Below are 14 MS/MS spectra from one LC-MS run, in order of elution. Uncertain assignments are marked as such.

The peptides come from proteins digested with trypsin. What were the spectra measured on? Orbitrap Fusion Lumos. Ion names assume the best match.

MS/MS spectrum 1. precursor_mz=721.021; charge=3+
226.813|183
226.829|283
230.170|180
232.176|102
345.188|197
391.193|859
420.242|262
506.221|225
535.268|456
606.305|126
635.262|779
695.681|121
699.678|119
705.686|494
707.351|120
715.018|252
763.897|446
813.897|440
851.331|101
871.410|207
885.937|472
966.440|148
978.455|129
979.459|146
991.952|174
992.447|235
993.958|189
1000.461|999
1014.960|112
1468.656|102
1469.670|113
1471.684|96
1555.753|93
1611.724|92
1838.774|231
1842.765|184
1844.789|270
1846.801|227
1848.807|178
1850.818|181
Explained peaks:
- y3 +S[Formyl]TR, 391.193
- y4 +D, 506.221
- y5 +E, 635.262
- y7 +TD, 851.331
- y11, 1555.753
- y12++ +A, 813.897
- y13++ +D, 871.410
- b1 +[TMTpro]-D, 420.242
- b2 +D, 535.268
- b3 +A, 606.305
- b4 +T, 707.351
- b9++, 763.897
- b11++ +ED, 885.937
- precursor-H2O+++, 715.018
Peptide: [TMTpro]-DDATGNK[TMTpro]TDEDS[Formyl]TR (confidence 50%) / [TMTpro]-DDATGNK[TMTpro]TDEDST[Formyl]R (confidence 35%)
The site of the modification is ambiguous.

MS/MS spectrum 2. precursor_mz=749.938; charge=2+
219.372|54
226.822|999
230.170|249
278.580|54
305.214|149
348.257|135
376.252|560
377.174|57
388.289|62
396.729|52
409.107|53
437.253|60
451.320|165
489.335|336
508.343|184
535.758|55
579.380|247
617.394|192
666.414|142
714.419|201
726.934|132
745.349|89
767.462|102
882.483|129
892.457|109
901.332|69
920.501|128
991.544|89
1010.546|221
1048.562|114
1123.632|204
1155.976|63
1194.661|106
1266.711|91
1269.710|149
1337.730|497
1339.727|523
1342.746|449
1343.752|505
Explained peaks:
- y1 +K[TMTpro], 451.320
- y2 +G, 508.343
- y3 +A, 579.380
- y4 +S, 666.414
- y5 +T, 767.462
- y6 +S[Formyl], 882.483
- y7 +Q, 1010.546
- y8 +I, 1123.632
- b1 +[TMTpro]-A, 376.252
- b2 +I, 489.335
- b3 +Q, 617.394
- b6 +S[Formyl]TS, 920.501
- b7 +A, 991.544
- b8 +G, 1048.562
- b4-H2O, 714.419
- a1, 348.257
- tag ion, 305.214
Peptide: [TMTpro]-AIQS[Formyl]TSAGK[TMTpro] (confidence 90%)

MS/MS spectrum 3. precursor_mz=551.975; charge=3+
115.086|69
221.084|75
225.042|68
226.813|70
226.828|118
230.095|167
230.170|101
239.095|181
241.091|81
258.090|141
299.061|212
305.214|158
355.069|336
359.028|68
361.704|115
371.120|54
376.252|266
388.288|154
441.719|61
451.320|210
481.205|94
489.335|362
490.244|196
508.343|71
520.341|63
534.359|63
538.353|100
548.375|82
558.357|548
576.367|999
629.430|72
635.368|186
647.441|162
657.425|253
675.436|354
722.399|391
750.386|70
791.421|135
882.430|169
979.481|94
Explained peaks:
- y1 +K[TMTpro], 451.320
- y2 +S, 538.353
- y3 +D[Dehydrated], 635.368
- y4 +S, 722.399
- y4++, 361.704
- y5 +C[Carbamidomethyl], 882.430
- y5++, 441.719
- y6 +P, 979.481
- y6++, 490.244
- b1 +[TMTpro]-A, 376.252
- b2 +L, 489.335
- b3 +S, 576.367
- b4 +V, 675.436
- y2-H2O, 520.341
- b3-H2O, 558.357
- b4-H2O, 657.425
- a3, 548.375
- a4, 647.441
- internal PC[Carbamidomethyl]-CO, 230.095
- internal PC[Carbamidomethyl], 258.090
- tag ion, 305.214
Peptide: [TMTpro]-ALSVPC[Carbamidomethyl]SD[Dehydrated]SK[TMTpro] (confidence 75%) / [TMTpro]-ALSVPC[Carbamidomethyl]SDS[Dehydrated]K[TMTpro] (confidence 5%) / [TMTpro]-ALSVPC[Carbamidomethyl]S[Dehydrated]DSK[TMTpro] (confidence 5%)
The site of the modification is ambiguous.

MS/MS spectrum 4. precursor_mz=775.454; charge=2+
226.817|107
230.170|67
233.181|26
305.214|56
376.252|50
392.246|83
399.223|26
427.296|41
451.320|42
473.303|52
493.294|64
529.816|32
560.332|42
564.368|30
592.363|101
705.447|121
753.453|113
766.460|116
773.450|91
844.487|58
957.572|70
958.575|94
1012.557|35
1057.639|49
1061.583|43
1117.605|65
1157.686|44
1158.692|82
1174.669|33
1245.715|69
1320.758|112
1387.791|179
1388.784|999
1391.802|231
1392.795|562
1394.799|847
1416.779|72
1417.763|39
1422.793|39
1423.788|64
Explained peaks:
- y1 +K[TMTpro], 451.320
- y7, 1061.583
- y8 +I, 1174.669
- b1 +[TMTpro]-A, 376.252
- b7, 1012.557
- precursor-H2O++, 766.460
- tag ion, 305.214
Peptide: [TMTpro]-AISTIAESK[TMTpro] plus a sodium ion in place of a proton (+21.982 Da), site not determined (confidence 25%)

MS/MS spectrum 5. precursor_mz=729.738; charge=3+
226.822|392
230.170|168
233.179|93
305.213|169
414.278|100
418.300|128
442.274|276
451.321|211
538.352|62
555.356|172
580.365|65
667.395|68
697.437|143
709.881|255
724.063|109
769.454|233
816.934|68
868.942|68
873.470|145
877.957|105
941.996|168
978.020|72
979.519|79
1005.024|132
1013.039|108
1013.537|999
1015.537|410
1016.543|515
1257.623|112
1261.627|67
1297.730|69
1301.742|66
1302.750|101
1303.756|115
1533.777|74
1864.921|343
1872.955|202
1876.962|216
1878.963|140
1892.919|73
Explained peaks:
- y1 +K[TMTpro], 451.321
- y9++, 709.881
- y10 +D, 1533.777
- y11++ +V, 816.934
- y12++ +L, 873.470
- b1 +[TMTpro]-H, 442.274
- b2 +L, 555.356
- b4 +VD, 769.454
- b12++, 868.942
- a1, 414.278
- precursor-NH3+++, 724.063
- tag ion, 305.213
Peptide: [TMTpro]-HLVDLYQQQGVEK[TMTpro] + a sodium ion in place of a proton (+21.982 Da) (site open) (confidence 90%)

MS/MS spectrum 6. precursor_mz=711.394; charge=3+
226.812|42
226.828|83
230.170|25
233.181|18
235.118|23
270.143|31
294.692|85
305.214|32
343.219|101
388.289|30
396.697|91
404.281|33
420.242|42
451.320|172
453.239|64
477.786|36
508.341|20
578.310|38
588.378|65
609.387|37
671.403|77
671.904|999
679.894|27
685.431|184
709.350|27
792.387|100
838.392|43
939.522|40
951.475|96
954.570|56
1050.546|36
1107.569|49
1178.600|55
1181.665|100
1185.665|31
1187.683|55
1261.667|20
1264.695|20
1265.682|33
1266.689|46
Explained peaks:
- y1 +K[TMTpro], 451.320
- y2 +H, 588.378
- y2++, 294.692
- y3 +P, 685.431
- y3++, 343.219
- y6 +PAT, 954.570
- y6++, 477.786
- b1 +[TMTpro]-D, 420.242
- b3 +GT, 578.310
- b4 +M, 709.350
- b5 +T[Formyl], 838.392
- b6 +L, 951.475
- b7 +V, 1050.546
- b8 +G, 1107.569
- b9 +A, 1178.600
- internal PAT, 270.143
- tag ion, 305.214
Peptide: [TMTpro]-DGTMT[Formyl]LVGAPATPHK[TMTpro] (confidence 90%)

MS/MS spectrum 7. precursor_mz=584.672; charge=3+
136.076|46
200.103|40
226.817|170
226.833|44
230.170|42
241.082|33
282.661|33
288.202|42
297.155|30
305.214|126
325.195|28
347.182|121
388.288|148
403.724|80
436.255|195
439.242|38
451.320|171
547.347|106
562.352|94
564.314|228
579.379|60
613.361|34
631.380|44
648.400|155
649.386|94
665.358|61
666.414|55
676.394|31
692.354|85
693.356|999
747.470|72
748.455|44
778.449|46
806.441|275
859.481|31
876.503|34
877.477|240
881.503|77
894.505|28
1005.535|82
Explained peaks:
- y1 +K[TMTpro], 451.320
- y2 +Q, 579.379
- y3 +S[Dehydrated], 648.400
- y4 +V, 747.470
- b1 +[TMTpro]-M, 436.255
- b2 +Q, 564.314
- b3 +E, 693.356
- b4 +L, 806.441
- b5 +A, 877.477
- b6 +Q, 1005.535
- y2-NH3, 562.352
- y3-NH3, 631.380
- a3, 665.358
- a4, 778.449
- precursor++, 876.503
- internal AQ, 200.103
- internal QVS[Dehydrated], 297.155
- tag ion, 305.214
Peptide: [TMTpro]-MQELAQVS[Dehydrated]QK[TMTpro] (confidence 85%)

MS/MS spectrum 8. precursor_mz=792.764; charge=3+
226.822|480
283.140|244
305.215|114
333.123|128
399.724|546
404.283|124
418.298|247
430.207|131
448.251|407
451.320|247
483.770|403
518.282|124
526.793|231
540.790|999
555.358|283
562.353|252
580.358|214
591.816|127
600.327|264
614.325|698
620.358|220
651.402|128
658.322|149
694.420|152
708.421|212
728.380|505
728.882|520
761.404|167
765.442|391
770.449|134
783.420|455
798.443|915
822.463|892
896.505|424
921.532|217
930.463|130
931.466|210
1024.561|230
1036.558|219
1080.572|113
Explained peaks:
- y1 +K[TMTpro], 451.320
- y2 +T[Formyl], 580.358
- y3 +A, 651.402
- y4 +G, 708.421
- y5 +G, 765.442
- y6 +G, 822.463
- y7 +V, 921.532
- y8 +D, 1036.558
- b1 +[TMTpro]-L, 418.298
- b2 +H, 555.358
- b5 +GGE, 798.443
- b5++, 399.724
- b6++ +P, 448.251
- b7++ +A, 483.770
- b8 +N, 1080.572
- b8++, 540.790
- b9++ +F, 614.325
- b11++ +LD, 728.380
- y2-H2O, 562.353
- a5, 770.449
- internal PAN, 283.140
- internal PANF, 430.207
- internal PANFLD, 658.322
- tag ion, 305.215
- b11++ iso1, 728.882
Peptide: [TMTpro]-LHGGEPANFLDVGGGAT[Formyl]K[TMTpro] (confidence 90%)

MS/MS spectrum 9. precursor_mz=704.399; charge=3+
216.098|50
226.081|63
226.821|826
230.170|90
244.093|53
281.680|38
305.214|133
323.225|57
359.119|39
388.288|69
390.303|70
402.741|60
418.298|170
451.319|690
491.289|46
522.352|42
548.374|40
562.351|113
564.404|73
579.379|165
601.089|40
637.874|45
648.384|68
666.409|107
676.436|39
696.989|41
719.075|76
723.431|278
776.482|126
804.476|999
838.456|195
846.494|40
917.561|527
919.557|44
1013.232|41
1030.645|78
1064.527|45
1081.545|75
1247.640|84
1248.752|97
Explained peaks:
- y1 +K[TMTpro], 451.319
- y2 +Q, 579.379
- y3 +S, 666.409
- y4 +G, 723.431
- y5 +D, 838.456
- y7 +NE, 1081.545
- b1 +[TMTpro]-I, 418.298
- b3 +T[Formyl]T, 648.384
- b5 +GV, 804.476
- b6 +L, 917.561
- b7 +L, 1030.645
- y2-NH3, 562.351
- y2-NH3++, 281.680
- a1, 390.303
- a5, 776.482
- internal SQ, 216.098
- internal NE-H2O, 226.081
- internal NE, 244.093
- internal NED, 359.119
- tag ion, 305.214
Peptide: [TMTpro]-IT[Formyl]TGVLLNEDGSQK[TMTpro] (confidence 45%) / [TMTpro]-ITT[Formyl]GVLLNEDGSQK[TMTpro] (confidence 45%)
The site of the modification is ambiguous.

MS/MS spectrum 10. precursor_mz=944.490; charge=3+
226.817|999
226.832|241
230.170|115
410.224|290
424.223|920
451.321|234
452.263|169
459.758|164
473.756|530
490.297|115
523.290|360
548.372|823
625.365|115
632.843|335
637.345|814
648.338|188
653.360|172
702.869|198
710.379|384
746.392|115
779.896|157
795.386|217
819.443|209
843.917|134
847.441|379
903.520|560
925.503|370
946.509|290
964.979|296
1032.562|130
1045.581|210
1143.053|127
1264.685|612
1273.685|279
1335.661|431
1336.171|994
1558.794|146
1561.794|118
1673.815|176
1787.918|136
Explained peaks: -
Peptide: unidentified

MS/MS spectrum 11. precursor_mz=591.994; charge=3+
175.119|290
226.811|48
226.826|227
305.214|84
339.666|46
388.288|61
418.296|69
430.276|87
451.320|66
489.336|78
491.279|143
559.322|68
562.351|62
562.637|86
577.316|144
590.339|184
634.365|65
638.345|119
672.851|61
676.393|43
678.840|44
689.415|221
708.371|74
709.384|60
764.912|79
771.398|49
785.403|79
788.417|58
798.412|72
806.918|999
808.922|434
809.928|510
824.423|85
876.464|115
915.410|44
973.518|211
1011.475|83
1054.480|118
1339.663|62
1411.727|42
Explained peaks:
- y1 +R, 175.119
- y4 +AIA, 430.276
- y5 +E, 559.322
- y12++, 678.840
- b1 +[TMTpro]-L, 418.296
- b2 +A, 489.336
- y9-NH3, 1054.480
- tag ion, 305.214
Peptide: [TMTpro]-LATLPTYEEAIAR plus a sodium ion in place of a proton (+21.982 Da), site not determined (confidence 40%)

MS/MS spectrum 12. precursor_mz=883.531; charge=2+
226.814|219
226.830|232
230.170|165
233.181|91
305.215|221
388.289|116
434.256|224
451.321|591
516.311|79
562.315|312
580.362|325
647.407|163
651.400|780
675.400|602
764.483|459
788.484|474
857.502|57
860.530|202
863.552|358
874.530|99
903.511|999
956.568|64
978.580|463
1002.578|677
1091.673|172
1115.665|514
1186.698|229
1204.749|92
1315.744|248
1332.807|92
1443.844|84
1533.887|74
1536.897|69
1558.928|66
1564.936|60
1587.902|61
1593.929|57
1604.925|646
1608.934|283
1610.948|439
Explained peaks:
- y1 +K[TMTpro], 451.321
- y2 +E, 580.362
- y3 +A, 651.400
- y4 +I, 764.483
- y5 +V, 863.552
- y6 +D, 978.580
- y7 +I, 1091.673
- y8 +L, 1204.749
- y9 +Q, 1332.807
- b1 +[TMTpro]-T[Formyl], 434.256
- b2 +Q, 562.315
- b3 +L, 675.400
- b4 +I, 788.484
- b5 +D, 903.511
- b6 +V, 1002.578
- b7 +I, 1115.665
- b8 +A, 1186.698
- b9 +E, 1315.744
- a3, 647.407
- precursor-H2O++, 874.530
- tag ion, 305.215
Peptide: [TMTpro]-T[Formyl]QLIDVIAEK[TMTpro] (confidence 90%)

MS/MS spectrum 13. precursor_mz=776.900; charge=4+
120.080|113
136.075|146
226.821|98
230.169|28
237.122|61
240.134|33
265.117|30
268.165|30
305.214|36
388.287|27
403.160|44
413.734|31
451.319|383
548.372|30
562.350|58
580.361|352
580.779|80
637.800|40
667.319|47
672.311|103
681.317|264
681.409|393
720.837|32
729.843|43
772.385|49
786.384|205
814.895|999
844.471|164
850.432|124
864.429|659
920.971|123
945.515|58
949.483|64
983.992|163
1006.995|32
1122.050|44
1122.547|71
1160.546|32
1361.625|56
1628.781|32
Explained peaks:
- y1 +K[TMTpro], 451.319
- y2 +E, 580.361
- y3 +T, 681.409
- y4 +Y, 844.471
- y5 +T, 945.515
- b6, 1160.546
- b6++, 580.779
- b7++ +N, 637.800
- b8 +S, 1361.625
- b8++, 681.317
- b9++ +P, 729.843
- b10++ +L, 786.384
- b11 +G, 1628.781
- b11++, 814.895
- b12++ +V, 864.429
- b13++ +I, 920.971
- b14++ +G, 949.483
- b15++ +S[Formyl], 1006.995
- y2-H2O, 562.350
- y4-H2O++, 413.734
- b8-H2O++, 672.311
- b9-H2O++, 720.837
- b17-H2O++, 1122.050
- b17-NH3++, 1122.547
- internal TY-CO, 237.122
- internal TY, 265.117
- internal PLG, 268.165
- immonium F, 120.080
- immonium Y, 136.075
- tag ion, 305.214
Peptide: [TMTpro]-YRYEEDNSPLGVIGS[Formyl]FTYTEK[TMTpro] (confidence 90%)

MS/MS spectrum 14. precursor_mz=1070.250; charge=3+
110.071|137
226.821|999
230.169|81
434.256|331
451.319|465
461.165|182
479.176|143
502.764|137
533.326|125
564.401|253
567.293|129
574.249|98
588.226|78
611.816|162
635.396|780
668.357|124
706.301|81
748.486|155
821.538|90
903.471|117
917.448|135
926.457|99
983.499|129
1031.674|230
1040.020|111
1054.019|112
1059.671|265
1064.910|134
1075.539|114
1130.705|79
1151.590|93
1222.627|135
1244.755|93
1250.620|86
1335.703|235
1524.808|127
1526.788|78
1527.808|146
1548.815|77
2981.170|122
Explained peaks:
- y1 +K[TMTpro], 451.319
- y2 +L, 564.401
- y7, 1059.671
- y8 +A, 1130.705
- y9 +N, 1244.755
- b1 +[TMTpro]-E, 434.256
- b2 +V, 533.326
- b6, 903.471
- b8 +TF, 1151.590
- b9 +A, 1222.627
- b10 +L, 1335.703
- b14++, 926.457
- b16++ +LN, 1040.020
- b17++ +A, 1075.539
- b14-H2O++, 917.448
- immonium H, 110.071
Peptide: [TMTpro]-EVGPTDTFALYESHLNAPIS[Formyl]VALK[TMTpro] (confidence 30%)